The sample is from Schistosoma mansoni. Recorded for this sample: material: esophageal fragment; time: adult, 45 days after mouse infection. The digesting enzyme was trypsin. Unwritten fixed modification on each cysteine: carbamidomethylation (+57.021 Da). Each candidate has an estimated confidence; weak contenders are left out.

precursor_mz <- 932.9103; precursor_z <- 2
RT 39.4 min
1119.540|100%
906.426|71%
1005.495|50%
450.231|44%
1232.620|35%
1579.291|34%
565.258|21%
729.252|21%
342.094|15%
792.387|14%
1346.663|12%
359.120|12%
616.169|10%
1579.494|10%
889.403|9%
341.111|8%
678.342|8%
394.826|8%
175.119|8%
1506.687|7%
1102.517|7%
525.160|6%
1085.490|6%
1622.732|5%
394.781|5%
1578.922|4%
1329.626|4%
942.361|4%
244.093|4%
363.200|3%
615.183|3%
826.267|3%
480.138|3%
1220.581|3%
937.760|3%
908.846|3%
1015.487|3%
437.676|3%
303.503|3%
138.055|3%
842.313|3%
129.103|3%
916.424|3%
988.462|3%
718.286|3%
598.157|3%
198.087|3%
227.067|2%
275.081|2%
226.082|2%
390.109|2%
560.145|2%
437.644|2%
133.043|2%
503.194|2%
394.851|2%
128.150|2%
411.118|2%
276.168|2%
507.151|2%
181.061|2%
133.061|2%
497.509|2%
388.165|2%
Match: QDDCNLNVNNLDSSTR
How sure: secure, 99%
Modified residues: only the fixed ones; Formula: C71H117N25O32S; Precursor error: +2.3 ppm; Intensity explained: 78%; Bond coverage: 14 of 15; Protein's organism: Schistosoma mansoni; Residues whose order the peaks leave open: Q1-D2
Fragment ions: 175.119 y1; 276.168 y2; 363.200 y3; 450.231 y4; 565.258 y5; 678.342 y6; 792.387 y7; 906.426 y8; 1005.495 y9; 1119.540 y10; 1232.620 y11; 1346.663 y12; 1506.687 y13; 244.093 b2; 359.120 b3; 889.403 y8-17; 988.462 y9-17; 1102.517 y10-17; 1329.626 y12-17; 226.082 b2-18; 227.067 b2-17; 341.111 b3-18; 342.094 b3-17; 615.183 b5-18; 616.169 b5-17; 729.252 b6-17; 842.313 b7-18; 942.361 b8-17; 275.081 internal CN; 388.165 internal CNL; 390.109 internal DCN; 503.194 internal DCNL; 133.043 immonium C(cam)